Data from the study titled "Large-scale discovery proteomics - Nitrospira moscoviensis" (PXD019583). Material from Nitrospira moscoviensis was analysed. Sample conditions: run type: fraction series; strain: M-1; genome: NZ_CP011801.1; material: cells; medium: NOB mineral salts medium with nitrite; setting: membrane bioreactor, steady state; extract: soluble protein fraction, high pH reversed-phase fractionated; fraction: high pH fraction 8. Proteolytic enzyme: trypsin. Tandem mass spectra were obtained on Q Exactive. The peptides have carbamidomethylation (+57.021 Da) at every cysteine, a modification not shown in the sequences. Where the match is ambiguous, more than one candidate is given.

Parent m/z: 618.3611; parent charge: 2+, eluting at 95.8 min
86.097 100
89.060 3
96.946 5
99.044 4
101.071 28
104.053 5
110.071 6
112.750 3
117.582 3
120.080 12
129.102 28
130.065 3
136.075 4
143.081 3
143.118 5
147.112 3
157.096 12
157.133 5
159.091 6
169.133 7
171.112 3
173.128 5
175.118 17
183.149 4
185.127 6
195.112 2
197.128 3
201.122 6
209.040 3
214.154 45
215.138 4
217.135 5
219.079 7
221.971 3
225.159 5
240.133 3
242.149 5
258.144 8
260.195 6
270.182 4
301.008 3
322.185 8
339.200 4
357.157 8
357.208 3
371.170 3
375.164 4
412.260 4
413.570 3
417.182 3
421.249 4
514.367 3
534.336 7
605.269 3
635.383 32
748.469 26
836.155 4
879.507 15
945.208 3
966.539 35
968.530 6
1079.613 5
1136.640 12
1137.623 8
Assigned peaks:
  175.12 y1
  322.19 y2
  421.25 y3
  534.34 y4
  635.38 y5
  748.47 y6
  879.51 y7
  966.54 y8
  1079.61 y9
  1136.64 y10
  157.10 b2
  270.18 b3
  357.21 b4
  339.20 b4-H2O
  129.10 a2
  143.12 internal GL-CO
  171.11 internal GL
  173.13 internal LS-CO
  197.13 internal IT-H2O
  201.12 internal LS
  215.14 internal IT
  219.08 internal SM
  240.13 internal GLS-H2O
  258.14 internal GLS
  86.10 immonium L/I
  104.05 immonium M
  120.08 immonium F
Rank 1: VGLSMITLVFR
Assignment confidence: 0.99
Calculated monoisotopic mass: 1234.7108 Da; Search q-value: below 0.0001; Protein match: Cation efflux system protein CzcA (czcA, A0A0K2GDU9); Position in protein: 87-97; Protein's organism: Nitrospira moscoviensis; Order taken from the database: none